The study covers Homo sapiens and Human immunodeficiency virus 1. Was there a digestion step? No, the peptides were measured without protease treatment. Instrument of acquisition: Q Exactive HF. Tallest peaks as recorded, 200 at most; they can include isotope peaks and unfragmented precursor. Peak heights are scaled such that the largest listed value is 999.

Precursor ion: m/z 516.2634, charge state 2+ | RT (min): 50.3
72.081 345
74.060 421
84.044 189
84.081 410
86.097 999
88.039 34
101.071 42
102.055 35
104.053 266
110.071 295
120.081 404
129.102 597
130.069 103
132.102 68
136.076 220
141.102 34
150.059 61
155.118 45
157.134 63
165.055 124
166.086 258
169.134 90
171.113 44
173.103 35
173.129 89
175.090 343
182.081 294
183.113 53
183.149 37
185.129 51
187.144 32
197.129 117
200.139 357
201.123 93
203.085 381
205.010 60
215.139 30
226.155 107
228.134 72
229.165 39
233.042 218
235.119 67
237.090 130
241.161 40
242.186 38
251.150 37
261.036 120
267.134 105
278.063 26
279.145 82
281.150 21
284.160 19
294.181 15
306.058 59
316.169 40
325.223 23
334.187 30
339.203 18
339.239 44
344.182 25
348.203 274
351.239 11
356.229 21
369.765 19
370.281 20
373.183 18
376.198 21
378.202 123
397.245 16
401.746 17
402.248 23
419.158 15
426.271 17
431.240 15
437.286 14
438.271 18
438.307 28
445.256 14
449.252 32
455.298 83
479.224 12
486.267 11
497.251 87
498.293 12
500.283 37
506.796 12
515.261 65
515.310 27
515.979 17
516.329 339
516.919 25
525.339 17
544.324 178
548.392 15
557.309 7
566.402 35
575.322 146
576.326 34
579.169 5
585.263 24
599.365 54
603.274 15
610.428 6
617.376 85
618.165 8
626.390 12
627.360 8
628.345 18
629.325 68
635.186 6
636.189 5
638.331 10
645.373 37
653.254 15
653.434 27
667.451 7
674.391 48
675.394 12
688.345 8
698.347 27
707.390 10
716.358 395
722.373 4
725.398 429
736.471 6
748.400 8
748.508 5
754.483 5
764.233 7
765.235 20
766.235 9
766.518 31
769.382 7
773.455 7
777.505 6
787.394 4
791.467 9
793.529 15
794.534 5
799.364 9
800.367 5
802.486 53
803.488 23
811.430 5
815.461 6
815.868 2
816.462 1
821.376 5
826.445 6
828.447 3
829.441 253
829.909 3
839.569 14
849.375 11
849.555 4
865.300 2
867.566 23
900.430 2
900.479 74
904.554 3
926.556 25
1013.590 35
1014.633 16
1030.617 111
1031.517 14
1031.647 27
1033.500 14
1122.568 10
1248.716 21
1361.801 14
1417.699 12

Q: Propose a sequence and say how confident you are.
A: MAISERPDL
Certainty: 99%

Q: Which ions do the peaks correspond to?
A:
m/z 86.097: Imm-L/I
m/z 716.358: y6
m/z 203.085: b2
m/z 175.090: a2
m/z 104.053: Imm-M
m/z 829.441: y7
m/z 84.044: Imm-E-H2O
m/z 900.479: y8
m/z 132.102: y1
m/z 629.325: y5
m/z 316.169: b3
m/z 500.283: y4
m/z 102.055: Imm-E
m/z 88.039: Imm-D
m/z 698.347: y6-H2O
m/z 344.182: y3
m/z 373.183: int SER
m/z 1031.517: prec
m/z 486.267: int ISER
m/z 688.345: b6
m/z 811.430: y7-H2O
m/z 900.430: b8
Apparently also in the isolation window: KIKPVSLTF, 2+, precursor 516.83. Ions: y1 166.086, b2 242.186, y2 267.134, b3 370.281, b5 566.402, b6 653.434, b7 766.518, y7 791.467, b8 867.566, y8 904.554